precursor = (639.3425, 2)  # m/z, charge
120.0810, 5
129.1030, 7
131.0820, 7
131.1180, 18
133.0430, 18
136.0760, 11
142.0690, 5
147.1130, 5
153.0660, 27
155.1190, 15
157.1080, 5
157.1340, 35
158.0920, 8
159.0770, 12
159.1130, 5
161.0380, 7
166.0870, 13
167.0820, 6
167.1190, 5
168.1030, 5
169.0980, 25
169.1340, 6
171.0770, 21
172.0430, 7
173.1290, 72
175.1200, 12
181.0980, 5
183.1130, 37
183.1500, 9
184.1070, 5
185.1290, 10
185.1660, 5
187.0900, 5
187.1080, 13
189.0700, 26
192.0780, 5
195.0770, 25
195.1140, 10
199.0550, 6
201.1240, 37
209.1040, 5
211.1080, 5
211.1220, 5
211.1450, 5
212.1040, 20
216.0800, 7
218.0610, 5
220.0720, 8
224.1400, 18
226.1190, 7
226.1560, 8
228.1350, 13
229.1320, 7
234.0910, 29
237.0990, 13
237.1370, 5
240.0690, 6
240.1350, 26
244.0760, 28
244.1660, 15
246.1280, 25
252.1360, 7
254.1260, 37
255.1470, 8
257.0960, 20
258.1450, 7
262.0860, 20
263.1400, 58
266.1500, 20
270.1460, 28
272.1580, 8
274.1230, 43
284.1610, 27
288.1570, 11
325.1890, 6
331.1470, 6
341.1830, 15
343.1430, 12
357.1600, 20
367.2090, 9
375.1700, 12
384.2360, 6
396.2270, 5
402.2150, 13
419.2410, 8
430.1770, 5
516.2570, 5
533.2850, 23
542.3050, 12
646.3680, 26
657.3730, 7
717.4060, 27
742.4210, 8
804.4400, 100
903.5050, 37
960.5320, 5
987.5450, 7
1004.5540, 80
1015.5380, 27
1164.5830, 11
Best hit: IC[+57.0215]TVSAINRPF - very high, 99%
Mods: carbamidomethylation on C2
Theoretical neutral mass: 1276.6598 Da
Bond coverage: 10 of 10
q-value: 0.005
Protein: Mammalian ependymin-related protein 1 (MGAL_10B001933, A0A8B6DXZ9)
Taxon: Mytilus galloprovincialis
Observed mass: 1276.670 Da
Residues whose order the peaks leave open: none
What each peak is: 166.0870 = y1 | 263.1400 = y2 | 419.2410 = y3 | 533.2850 = y4 | 646.3680 = y5 | 717.4060 = y6 | 804.4400 = y7 | 903.5050 = y8 | 1004.5540 = y9 | 1164.5830 = y10 | 274.1230 = b2 | 375.1700 = b3 | 1015.5380 = b9 | 402.2150 = y3-17 | 516.2570 = y4-17 | 357.1600 = b3-18 | 246.1280 = a2 | 987.5450 = a9 | 240.1350 = internal VSA-18 | 258.1450 = internal VSA | 270.1460 = internal TVS-18 | 288.1570 = internal TVS | 384.2360 = internal INR | 120.0810 = imm F | 133.0430 = imm C(cam)

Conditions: Organism of origin: Mytilus galloprovincialis. Conditions of this sample: material: digestive gland. Protease used: trypsin. Data were collected on LTQ Orbitrap Velos.